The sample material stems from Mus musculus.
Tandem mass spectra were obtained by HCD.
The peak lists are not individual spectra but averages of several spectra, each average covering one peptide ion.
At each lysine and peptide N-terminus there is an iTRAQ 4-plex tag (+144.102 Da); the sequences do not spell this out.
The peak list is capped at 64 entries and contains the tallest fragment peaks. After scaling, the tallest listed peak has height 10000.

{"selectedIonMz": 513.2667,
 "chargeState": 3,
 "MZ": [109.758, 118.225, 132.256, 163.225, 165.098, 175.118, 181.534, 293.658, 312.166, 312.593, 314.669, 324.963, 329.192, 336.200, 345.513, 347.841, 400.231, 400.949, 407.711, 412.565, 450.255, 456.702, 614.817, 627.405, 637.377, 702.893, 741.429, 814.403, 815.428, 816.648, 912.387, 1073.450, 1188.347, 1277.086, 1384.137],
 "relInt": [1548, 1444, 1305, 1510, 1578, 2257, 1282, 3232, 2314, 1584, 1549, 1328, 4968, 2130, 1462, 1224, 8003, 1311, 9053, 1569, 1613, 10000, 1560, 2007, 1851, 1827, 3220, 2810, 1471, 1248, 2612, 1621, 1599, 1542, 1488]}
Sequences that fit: {"RESS(+79.97)LDILAPGR": 0.65, "RES(+79.97)SLDILAPGR": 0.30}
Too few site-determining ions to place the modification firmly.
Source protein: Pleckstrin homology domain-containing family G member 5 (Plekhg5, Q66T02)
Fragment matches under the best match:
175.118  y1
329.192  y3
165.098  y3 2+
400.231  y4
741.429  y7
912.387  b6
456.702  b6 2+
312.166  y3-NH3
293.658  b4-H3PO4 2+
814.403  b6-H3PO4
407.711  b6-H3PO4 2+